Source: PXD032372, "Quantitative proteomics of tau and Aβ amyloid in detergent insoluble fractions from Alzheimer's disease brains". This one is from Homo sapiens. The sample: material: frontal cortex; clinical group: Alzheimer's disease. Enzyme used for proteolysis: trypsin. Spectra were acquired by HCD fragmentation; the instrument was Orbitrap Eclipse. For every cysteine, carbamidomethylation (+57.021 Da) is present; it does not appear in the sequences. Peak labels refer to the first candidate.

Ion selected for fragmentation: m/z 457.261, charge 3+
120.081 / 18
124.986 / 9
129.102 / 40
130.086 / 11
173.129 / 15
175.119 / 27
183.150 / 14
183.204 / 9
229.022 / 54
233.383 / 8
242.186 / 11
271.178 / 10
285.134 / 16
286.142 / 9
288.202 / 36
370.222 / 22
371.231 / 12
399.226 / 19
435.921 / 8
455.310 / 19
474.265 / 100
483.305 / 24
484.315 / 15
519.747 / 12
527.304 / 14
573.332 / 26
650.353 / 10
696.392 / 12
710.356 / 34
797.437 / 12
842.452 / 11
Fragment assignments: y1 at 175.119, y2 at 288.202, y4 at 474.265, y5 at 573.332, b2 at 242.186, b3 at 371.231, b4 at 484.315, b6 at 696.392, b7 at 797.437, b7^2+ at 399.226, y2-NH3 at 271.178, int. VGE at 286.142
Assignment: LKELPDTVGELR
Confidence: very high
Molecular formula: C60H104N16O20 | Monoisotopic mass: 1368.7613 Da | Bonds covered: 8 of 11 | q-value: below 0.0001 | Species: Homo sapiens | Observed mass: 1368.761 Da